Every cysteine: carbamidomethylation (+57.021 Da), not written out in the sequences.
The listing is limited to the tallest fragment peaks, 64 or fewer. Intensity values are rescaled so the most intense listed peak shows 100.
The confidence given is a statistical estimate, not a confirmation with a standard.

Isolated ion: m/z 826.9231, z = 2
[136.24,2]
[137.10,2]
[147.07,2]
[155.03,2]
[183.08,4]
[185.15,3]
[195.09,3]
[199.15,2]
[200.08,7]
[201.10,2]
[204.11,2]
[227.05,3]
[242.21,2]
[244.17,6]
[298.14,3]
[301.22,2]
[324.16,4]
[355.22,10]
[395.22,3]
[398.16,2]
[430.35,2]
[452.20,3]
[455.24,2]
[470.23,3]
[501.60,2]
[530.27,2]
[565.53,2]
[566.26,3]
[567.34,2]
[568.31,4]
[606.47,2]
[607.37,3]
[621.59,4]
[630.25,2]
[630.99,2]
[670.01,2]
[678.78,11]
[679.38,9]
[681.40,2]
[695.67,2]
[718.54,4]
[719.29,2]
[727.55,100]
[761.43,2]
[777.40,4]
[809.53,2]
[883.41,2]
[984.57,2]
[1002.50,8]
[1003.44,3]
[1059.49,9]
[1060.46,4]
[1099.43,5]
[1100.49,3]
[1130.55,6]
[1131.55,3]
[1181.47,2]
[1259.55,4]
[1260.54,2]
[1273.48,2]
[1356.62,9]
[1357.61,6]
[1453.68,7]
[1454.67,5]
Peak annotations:
m/z 183.08: b(2)-17
m/z 185.15: y(1)
m/z 200.08: b(2)
m/z 355.22: y(3)
m/z 452.20: y(4)-18
m/z 470.23: y(4)
m/z 530.27: y(10)^2
m/z 566.26: a(6)
m/z 607.37: y(5)
m/z 630.25: y(12)^2
m/z 678.78: y(13)^2
m/z 727.55: y(14)^2
m/z 777.40: y(7)
m/z 1002.50: y(9)
m/z 1003.44: y(9) M+1
m/z 1059.49: y(10)
m/z 1060.46: y(10) M+1
m/z 1130.55: y(11)
m/z 1131.55: y(11) M+1
m/z 1259.55: y(12)
m/z 1260.54: y(12) M+1
m/z 1356.62: y(13)
m/z 1357.61: y(13) M+1
m/z 1453.68: y(14)
m/z 1454.67: y(14) M+1
Candidates, best first:
1. AQPPEAGPQGLHDLGR(+10) (secure, 99%)
Modified residues: a heavy SILAC label on R16
Molecular formula: C64[13C]6H111N19[15N]4O23
Calculated mass: 1651.8306 Da
Precursor mass error: +0.6 ppm
Share of listed intensity explained: 68%
Bond coverage: 11 of 15
Source protein: Extended synaptotagmin-2 (ESYT2, A0FGR8)
Protein positions: 720-735
Organism: Homo sapiens
Observed mass: 1651.832 Da

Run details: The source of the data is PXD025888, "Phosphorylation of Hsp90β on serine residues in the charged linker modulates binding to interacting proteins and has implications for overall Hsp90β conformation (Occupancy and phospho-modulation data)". Taxonomy: Homo sapiens. Instrument for these spectra: Orbitrap Fusion. Expect fragment mass errors of up to 0.5 m/z.